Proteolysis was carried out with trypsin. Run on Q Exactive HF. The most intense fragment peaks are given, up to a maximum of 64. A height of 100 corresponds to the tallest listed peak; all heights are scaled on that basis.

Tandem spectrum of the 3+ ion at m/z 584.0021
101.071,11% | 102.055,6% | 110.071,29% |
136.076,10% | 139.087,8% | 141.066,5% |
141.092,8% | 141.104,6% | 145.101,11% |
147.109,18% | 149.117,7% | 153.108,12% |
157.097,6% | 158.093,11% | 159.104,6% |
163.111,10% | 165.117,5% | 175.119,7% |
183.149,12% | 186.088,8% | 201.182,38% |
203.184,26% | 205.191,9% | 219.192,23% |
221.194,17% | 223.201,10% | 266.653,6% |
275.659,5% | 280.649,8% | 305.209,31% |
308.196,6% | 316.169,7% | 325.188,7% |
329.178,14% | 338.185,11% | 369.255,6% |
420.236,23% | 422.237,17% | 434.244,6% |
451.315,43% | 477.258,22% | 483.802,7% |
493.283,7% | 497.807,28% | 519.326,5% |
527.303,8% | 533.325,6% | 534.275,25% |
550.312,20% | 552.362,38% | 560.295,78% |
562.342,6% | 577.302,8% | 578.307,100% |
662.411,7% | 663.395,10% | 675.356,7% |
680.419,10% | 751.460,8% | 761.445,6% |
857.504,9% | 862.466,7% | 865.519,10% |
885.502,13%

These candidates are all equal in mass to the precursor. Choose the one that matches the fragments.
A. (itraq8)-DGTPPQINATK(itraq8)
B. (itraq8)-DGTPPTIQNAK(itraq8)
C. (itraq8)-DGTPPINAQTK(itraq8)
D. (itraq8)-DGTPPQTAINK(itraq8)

Answer: C

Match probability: 99%
Ion assignments:
578.31	b3
560.30	b3-H2O
451.32	y1
552.36	y2
305.21	intact tag
420.24	b1
477.26	b2
550.31	a3
422.24	int PPIN
885.50	b6
101.07	imm. Q
158.09	int NA-CO
680.42	y3
663.40	y3-NH3
857.50	a6
186.09	int NA
751.46	y4
325.19	int PIN
675.36	b4
662.41	y3-H2O
308.20	int PPI